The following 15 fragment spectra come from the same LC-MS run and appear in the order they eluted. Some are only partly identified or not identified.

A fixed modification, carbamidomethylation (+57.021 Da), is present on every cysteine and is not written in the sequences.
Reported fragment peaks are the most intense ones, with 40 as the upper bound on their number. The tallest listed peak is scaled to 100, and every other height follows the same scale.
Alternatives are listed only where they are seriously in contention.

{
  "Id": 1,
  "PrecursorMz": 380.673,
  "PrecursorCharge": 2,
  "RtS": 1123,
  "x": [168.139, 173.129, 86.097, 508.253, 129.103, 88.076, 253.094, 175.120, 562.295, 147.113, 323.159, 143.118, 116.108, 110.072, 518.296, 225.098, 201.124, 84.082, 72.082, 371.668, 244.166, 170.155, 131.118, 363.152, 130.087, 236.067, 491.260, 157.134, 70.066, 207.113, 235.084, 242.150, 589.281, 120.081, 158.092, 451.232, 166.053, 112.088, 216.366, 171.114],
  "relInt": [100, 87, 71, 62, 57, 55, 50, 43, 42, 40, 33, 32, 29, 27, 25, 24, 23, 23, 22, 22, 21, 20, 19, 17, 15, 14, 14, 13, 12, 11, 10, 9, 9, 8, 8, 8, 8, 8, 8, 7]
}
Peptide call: unassigned

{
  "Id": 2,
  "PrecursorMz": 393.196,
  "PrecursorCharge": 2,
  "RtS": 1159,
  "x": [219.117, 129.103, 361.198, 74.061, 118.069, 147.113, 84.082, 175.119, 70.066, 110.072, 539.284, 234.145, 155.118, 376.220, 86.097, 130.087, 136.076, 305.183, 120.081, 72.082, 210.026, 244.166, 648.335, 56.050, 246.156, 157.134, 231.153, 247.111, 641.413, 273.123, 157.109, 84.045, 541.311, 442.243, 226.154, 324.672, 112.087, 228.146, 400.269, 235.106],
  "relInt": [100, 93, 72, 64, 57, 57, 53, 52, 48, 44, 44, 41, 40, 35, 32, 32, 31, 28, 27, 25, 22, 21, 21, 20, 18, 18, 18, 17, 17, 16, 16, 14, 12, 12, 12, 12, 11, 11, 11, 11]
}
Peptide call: M(ox)VYAASK
Confidence: fairly confident, 90%
Protein: ADF-H domain-containing protein (Esi_0349_0021, D7FYP5) | Protein positions: 100-106 | Residues whose order the peaks leave open: M1-V2
Ions assigned:
72.082: imm. V
84.082: imm. K-NH3
129.103: y1-H2O
130.087: y1-NH3
136.076: imm. Y
147.113: y1
219.117: a2
234.145: y2
247.111: b2
305.183: y3
361.198: prec-CH4SO++
376.220: y4
539.284: y5

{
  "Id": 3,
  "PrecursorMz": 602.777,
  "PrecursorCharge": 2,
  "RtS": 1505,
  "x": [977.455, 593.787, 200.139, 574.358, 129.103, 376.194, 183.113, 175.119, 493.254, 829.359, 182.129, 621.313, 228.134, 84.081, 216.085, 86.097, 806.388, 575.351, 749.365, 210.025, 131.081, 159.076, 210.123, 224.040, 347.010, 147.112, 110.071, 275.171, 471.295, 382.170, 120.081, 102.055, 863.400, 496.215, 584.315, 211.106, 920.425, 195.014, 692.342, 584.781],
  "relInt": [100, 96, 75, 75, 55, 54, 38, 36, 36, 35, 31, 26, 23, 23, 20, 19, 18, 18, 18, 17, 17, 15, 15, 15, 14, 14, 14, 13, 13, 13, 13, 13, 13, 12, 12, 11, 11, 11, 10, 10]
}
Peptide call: (pyro)-QANRNFDSGGR
Confidence: tentative, 45%
Ions assigned:
120.081: imm. F
175.119: y1
376.194: y4
829.359: b7

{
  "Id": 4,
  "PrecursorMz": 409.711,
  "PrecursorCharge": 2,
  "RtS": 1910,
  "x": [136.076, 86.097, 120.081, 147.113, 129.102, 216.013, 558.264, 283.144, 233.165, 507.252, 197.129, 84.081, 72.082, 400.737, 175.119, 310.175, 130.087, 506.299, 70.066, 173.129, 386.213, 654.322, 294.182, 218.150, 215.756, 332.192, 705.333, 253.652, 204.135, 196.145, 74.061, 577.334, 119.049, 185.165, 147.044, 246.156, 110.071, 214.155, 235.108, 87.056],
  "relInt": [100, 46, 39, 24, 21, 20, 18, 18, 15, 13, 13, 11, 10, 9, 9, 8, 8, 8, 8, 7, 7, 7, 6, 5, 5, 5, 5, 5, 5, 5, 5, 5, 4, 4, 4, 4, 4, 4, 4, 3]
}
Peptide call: LFGDNPR
Confidence: leaning, 70%
Ions assigned:
70.066: imm. P
86.097: imm. L/I
87.056: imm. N
120.081: imm. F
175.119: y1
233.165: a2
386.213: y3
558.264: y5
705.333: y6

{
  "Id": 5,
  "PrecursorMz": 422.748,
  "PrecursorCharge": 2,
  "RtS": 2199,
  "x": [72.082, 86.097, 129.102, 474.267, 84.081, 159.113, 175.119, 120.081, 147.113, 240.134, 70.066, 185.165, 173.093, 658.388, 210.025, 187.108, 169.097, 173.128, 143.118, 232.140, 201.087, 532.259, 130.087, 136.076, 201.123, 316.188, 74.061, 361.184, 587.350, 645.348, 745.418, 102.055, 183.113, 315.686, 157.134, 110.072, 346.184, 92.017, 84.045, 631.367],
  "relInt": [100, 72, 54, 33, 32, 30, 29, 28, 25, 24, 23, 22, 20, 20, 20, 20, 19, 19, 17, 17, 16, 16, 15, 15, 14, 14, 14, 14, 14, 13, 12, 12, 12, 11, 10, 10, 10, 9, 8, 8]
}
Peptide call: VSALLEGR
Confidence: confident, 99%
Protein: Dynein heavy chain, cytoplasmic (DYHC8, D8LRI5) | Protein positions: 606-613 | Residues whose order the peaks leave open: none
Ions assigned:
72.082: imm. V
84.045: imm. E-H2O
86.097: imm. L/I
102.055: imm. E
159.113: a2
169.097: b2-H2O
175.119: y1
187.108: b2
232.140: y2
240.134: b3-H2O
361.184: y3
474.267: y4
587.350: y5
658.388: y6
745.418: y7

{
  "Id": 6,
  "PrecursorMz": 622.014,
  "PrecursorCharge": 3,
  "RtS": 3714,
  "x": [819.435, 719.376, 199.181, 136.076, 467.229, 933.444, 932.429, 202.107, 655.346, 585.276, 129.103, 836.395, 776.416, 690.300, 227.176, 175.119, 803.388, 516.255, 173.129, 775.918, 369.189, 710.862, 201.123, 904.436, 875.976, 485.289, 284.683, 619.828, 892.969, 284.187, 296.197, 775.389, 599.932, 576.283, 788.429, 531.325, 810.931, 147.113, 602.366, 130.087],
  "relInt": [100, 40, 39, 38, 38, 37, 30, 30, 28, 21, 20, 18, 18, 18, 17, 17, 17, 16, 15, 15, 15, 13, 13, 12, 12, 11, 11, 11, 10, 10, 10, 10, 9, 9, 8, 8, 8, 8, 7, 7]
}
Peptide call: LLSIQASYVELGTGTRR
Confidence: fairly confident, 90%
Protein: PX domain-containing protein (Esi_0055_0104, D7G4B6) | Protein positions: 40-56 | Residues whose order the peaks leave open: S7-R16
Ions assigned:
136.076: imm. Y
173.129: LS-CO internal
175.119: y1
199.181: a2
201.123: LS internal
227.176: b2
296.197: b3-H2O
619.828: y11++
655.346: y12++
710.862: y13-NH3++
719.376: y13++
775.918: y14++
776.416: y14++ isotope
819.435: y15++
875.976: y16++

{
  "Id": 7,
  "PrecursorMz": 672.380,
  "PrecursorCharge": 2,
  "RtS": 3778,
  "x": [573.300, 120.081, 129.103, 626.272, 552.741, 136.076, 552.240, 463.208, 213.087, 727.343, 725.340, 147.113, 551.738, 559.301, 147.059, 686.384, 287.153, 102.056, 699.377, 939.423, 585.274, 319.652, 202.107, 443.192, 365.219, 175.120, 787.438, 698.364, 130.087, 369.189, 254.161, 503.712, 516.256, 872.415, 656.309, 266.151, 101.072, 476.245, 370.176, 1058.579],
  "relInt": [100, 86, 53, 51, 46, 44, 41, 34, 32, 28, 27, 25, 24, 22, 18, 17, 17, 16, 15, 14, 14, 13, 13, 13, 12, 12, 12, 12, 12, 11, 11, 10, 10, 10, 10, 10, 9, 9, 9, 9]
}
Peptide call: unidentified

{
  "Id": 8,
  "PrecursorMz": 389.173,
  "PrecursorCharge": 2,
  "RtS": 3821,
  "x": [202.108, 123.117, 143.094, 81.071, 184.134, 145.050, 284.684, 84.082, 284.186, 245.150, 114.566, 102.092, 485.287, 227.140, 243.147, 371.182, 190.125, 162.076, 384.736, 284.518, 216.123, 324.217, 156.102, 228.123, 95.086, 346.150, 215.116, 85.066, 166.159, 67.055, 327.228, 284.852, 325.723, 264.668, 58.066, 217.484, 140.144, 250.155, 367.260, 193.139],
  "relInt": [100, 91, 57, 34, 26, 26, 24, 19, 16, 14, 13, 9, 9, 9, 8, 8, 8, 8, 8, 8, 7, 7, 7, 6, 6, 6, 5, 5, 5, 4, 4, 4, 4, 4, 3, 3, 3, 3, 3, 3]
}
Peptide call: unidentified

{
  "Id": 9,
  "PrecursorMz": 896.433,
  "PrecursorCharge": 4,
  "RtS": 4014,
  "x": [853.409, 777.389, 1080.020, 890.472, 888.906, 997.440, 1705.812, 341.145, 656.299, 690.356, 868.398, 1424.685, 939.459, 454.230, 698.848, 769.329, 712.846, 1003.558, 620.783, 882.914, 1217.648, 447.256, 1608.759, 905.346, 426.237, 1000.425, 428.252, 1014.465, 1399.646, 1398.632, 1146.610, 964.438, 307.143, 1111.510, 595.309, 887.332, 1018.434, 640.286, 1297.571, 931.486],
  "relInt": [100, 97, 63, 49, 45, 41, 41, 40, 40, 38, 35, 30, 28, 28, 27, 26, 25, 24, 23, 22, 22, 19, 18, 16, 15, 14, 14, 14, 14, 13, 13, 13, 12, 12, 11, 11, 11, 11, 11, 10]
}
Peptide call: unassigned

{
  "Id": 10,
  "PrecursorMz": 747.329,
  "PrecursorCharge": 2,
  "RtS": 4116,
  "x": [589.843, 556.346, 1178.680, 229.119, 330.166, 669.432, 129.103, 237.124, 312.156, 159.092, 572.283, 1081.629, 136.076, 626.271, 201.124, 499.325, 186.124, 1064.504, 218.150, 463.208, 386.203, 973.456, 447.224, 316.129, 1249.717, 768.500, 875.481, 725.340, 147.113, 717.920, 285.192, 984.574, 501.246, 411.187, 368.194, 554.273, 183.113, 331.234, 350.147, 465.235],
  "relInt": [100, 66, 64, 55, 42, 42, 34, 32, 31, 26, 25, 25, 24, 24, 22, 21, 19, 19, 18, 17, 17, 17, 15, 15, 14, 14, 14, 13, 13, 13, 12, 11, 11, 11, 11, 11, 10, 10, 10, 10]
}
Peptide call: no reliable match

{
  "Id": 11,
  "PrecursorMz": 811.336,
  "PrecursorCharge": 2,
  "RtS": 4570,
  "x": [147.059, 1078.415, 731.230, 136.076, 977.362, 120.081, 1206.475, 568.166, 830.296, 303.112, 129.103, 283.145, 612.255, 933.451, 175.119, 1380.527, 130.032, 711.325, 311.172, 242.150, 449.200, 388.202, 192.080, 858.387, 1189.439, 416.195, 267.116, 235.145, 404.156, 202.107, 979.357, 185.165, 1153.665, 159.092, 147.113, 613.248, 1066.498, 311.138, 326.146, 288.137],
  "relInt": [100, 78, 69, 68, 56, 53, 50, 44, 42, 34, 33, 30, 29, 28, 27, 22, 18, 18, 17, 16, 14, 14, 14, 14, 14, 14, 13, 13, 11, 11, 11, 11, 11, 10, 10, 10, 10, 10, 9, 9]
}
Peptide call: no confident match

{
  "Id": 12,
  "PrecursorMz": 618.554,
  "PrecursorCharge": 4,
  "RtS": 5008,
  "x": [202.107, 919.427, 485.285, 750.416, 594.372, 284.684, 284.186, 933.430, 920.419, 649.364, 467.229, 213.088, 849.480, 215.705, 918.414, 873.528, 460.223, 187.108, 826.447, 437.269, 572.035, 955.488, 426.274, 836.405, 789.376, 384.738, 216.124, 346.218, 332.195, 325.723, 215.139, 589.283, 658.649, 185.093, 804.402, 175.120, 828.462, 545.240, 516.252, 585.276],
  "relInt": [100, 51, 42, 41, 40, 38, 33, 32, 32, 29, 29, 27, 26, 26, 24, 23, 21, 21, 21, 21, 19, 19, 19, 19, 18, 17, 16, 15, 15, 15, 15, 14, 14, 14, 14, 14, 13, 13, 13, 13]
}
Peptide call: VSPDVGKQM(ox)MDAIQEADKFFAK
Confidence: doubtful, 30%
Alternative assignments: VSPDVGKQMM(ox)DAIQEADKFFAK, doubtful, 30%
Same sequence; the site is what is uncertain.
Ions assigned, taking the likeliest candidate:
187.108: b2
658.649: y17+++
826.447: y7
955.488: y8

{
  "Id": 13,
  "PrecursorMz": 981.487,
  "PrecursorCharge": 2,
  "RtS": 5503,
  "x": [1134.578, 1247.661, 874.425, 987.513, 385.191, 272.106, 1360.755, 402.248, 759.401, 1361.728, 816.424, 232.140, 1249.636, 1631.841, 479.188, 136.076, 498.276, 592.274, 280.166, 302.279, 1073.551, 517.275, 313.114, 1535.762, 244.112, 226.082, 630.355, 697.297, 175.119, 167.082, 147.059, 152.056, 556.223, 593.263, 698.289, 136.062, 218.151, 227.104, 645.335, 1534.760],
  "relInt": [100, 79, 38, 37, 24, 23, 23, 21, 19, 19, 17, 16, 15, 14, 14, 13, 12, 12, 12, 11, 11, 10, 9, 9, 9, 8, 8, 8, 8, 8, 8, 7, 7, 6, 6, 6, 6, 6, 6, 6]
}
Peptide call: no reliable match

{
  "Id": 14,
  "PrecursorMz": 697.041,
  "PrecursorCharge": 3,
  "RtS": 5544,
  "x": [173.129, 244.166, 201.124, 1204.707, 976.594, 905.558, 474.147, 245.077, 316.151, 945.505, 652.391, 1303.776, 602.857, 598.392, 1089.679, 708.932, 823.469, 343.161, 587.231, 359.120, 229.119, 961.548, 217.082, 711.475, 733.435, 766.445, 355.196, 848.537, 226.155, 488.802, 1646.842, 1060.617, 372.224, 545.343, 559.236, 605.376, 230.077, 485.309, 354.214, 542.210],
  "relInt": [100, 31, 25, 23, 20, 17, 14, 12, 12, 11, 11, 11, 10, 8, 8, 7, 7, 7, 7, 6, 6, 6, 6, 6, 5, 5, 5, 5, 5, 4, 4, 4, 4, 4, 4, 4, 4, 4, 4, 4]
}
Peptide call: YEEGHGLVDAVQFQKKLK
Confidence: tentative, 60%
Ions assigned:
545.343: y9++
602.857: y10++
652.391: y11++
708.932: y12++
1089.679: y9
1204.707: y10
1303.776: y11
Further peaks fit a co-eluting peptide: SLDENDLVDIAGHILLQPK (3+), giving b2 201.124, y2 244.166, b3 316.151, y3 372.224, y4 485.309, b5 559.236, y5 598.392, y6 711.475, y7 848.537, y8 905.558, y9 976.594

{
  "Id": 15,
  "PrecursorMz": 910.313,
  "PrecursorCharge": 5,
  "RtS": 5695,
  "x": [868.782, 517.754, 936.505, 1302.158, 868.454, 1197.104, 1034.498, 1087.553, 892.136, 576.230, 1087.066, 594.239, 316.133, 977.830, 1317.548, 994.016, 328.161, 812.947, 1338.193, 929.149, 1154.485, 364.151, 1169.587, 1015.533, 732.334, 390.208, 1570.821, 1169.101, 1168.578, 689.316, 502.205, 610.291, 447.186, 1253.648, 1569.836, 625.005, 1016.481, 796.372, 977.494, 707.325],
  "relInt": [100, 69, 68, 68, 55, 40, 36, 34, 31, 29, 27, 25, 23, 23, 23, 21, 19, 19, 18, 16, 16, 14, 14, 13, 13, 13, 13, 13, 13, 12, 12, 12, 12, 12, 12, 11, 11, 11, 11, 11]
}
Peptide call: no reliable match

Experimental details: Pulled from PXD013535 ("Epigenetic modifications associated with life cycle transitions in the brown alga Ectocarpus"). Sample organism: Ectocarpus siliculosus. Proteolysis: trypsin. The measurements used Q Exactive HF-X as the mass spectrometer and HCD for fragmentation.